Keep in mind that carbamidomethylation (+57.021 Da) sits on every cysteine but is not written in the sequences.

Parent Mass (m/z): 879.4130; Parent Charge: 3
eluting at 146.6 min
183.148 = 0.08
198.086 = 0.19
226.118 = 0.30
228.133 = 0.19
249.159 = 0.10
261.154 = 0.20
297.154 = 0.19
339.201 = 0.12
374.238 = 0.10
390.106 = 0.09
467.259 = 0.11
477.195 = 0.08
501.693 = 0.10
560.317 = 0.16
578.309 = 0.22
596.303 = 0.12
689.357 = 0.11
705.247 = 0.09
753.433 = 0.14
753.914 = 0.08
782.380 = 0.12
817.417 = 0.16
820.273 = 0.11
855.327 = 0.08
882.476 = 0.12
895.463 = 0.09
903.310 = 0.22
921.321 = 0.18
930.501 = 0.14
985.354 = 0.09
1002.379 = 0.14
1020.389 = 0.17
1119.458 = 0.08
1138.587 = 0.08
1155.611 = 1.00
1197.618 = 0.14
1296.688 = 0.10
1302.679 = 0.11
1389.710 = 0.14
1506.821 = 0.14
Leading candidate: CNDSLDDTVVQSFPQIQEWLNK
Certainty: secure
Mods: only the fixed ones
Elemental formula: C114H174N30O40S
Calculated monoisotopic mass: 2635.2224 Da
Precursor error: -2.0 ppm
Intensity explained: 72%
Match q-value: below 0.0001
Observed mass: 2635.217 Da
Stretches of unproven order: C1-D3, S4-D6, P14-Q15, N21-K22
Matched peaks: y2 261.15 | y3 374.24 | y4 560.32 | y5 689.36 | y6 817.42 | y7 930.50 | y9 1155.61 | y9(2+) 578.31 | y10 1302.68 | y11 1389.71 | b3 390.11 | b6 705.25 | b7 820.27 | b8 921.32 | b9 1020.39 | b10 1119.46 | y9-17 1138.59 | b8-18 903.31 | b9-18 1002.38 | int. PQ 226.12 | int. VQ 228.13 | int. PQI 339.20 | int. PQIQ 467.26 | int. PQIQE 596.30 | int. PQIQEW 782.38
Probably mixed in: IYPTYDFACPIVDSLEGVTHALR, 3+, precursor 879.77. Ions: y7 753.43 | y8 882.48 | y11 1197.62 | y12 1296.69 | y14 1506.82

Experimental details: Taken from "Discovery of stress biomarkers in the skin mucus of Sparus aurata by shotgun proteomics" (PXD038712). This sample is of Sparus aurata origin. Enzymatic digestion was performed using trypsin. Analysis was carried out on Q Exactive.